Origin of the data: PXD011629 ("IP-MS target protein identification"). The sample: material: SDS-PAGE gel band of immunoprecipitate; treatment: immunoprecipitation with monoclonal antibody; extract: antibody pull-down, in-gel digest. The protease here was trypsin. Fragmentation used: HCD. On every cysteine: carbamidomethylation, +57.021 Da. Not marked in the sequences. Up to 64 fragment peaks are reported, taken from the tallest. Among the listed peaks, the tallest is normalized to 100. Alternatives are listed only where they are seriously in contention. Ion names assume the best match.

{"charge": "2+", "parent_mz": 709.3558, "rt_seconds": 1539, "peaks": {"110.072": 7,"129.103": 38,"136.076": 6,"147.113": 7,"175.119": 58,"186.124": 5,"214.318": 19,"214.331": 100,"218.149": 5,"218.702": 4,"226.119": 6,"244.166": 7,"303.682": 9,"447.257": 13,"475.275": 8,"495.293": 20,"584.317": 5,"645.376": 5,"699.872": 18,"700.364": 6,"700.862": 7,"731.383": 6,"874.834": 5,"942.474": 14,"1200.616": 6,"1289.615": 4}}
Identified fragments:
147.113: y1 +K
218.149: y2 +A
447.257: y4 +TQ
584.317: y5 +H
731.383: y6 +F
1289.615: y11
129.103: y1-H2O
226.119: b2-H2O
110.072: immonium H
Match: KDSDQIFHTQAK
Assignment confidence: 99%
Also possible: none close
Elemental formula: C61H96N18O21; Calculated monoisotopic mass: 1416.6997 Da; Matched intensity: 24%; Bond coverage: 6 of 11; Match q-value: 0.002; Species: Homo sapiens